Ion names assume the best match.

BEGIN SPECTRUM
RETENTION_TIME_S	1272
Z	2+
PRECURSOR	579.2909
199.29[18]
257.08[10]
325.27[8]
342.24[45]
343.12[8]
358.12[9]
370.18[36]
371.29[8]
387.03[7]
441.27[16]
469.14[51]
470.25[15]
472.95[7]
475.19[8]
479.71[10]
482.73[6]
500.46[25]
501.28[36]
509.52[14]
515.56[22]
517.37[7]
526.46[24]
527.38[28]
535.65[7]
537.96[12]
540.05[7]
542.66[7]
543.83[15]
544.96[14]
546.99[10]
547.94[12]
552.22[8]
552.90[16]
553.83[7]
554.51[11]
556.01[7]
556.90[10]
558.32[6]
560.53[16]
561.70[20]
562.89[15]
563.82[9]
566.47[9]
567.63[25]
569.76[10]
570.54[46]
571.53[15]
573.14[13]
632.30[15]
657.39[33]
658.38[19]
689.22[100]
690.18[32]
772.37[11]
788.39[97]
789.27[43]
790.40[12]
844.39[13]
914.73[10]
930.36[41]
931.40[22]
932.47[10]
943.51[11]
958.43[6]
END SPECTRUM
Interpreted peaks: 257.08: b4+ | 342.24: a5+ | 358.12: y3+ | 370.18: b5+ | 371.29: b5+ M+1 | 469.14: b6+ | 470.25: b6+ M+1 | 479.71: y9++ | 526.46: b7+ | 570.54: prec-H2O++ | 632.30: y5+ | 689.22: y6+ | 690.18: y6+ M+1 | 788.39: y7+ | 789.27: y7+ M+1 | 958.43: y9+
ID: GAAGIVGC[+57.0215]NNPK
Confidence in the match: 99%
Modified residues: carbamidomethylation on C8
Error: +1.2 ppm
Measured neutral mass: 1156.567 Da
Residues whose order the peaks leave open: G1-A3, C8-N9, N10-K12

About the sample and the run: The sample analysed here came from Eubacterium limosum. Cells lysed (RIPA, urea/thiourea), TCA precipitated, reduced, alkylated, trypsin digested; online 2D LC (high-pH C18 in 8 fractions, then low-pH C18) on Orbitrap Fusion, data-dependent MS/MS. Protease for the digest: trypsin. Spectrometer: Orbitrap Fusion. Low-resolution MS/MS; allow 0.5 m/z on fragment masses.